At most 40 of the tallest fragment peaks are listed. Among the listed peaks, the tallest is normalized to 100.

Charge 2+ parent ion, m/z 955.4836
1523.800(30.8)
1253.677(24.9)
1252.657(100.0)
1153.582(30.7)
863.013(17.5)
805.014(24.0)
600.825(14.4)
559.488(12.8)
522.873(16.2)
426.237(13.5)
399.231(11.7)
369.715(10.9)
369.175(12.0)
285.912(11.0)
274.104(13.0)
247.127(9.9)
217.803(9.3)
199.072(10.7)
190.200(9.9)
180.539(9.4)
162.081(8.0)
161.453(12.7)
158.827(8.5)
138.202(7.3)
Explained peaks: [(1153.582, "y10"), (1252.657, "y11 +V"), (1523.800, "y14 +DGV"), (274.104, "b3 +ESG"), (199.072, "b2-H2O"), (369.175, "b4-H2O"), (1253.677, "y11 13C")]
Sequences that fit:
1) ESGIDGVVC[Carbamidomethyl]SVFESLAIK, 60%
2) other, 40%
Observed mass: 1908.953 Da

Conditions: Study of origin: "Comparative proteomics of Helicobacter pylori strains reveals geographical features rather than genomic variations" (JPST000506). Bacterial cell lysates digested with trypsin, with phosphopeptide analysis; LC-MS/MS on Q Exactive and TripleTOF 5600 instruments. Sample details: organism: Helicobacter pylori. Cleaved with trypsin.